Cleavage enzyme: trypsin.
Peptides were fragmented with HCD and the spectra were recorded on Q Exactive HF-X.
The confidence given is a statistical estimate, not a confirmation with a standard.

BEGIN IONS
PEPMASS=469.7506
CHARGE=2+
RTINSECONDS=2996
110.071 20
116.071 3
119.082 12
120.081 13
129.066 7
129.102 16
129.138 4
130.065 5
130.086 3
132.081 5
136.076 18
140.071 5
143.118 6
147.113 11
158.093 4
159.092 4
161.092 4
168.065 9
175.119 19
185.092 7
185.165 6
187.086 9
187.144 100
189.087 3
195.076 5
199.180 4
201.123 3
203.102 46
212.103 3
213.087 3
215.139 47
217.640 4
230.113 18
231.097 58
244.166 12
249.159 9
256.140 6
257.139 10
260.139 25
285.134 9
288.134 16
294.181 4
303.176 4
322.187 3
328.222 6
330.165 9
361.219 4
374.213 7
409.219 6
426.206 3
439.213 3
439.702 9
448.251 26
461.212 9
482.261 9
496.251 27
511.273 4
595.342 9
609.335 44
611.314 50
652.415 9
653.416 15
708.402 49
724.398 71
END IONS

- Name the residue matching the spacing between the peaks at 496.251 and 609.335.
  Difference 113.084, in line with leucine or isoleucine (L/I) (residue mass 113.084).

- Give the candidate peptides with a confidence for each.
  1) TEVLSSFR (0.99)

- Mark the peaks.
  120.08: imm F, 158.09: y1-NH3+, 175.12: y1+, 203.10: a2+, 213.09: b2-H2O+, 231.10: b2+, 322.19: y2+, 330.17: b3+, 409.22: y3+, 496.25: y4+, 609.34: y5+, 708.40: y6+
Likely co-fragmented peptide: TLLYSVSR [z=2] - 215.14: b2+, 328.22: b3+, 361.22: y3+, 448.25: y4+, 611.31: y5+, 724.40: y6+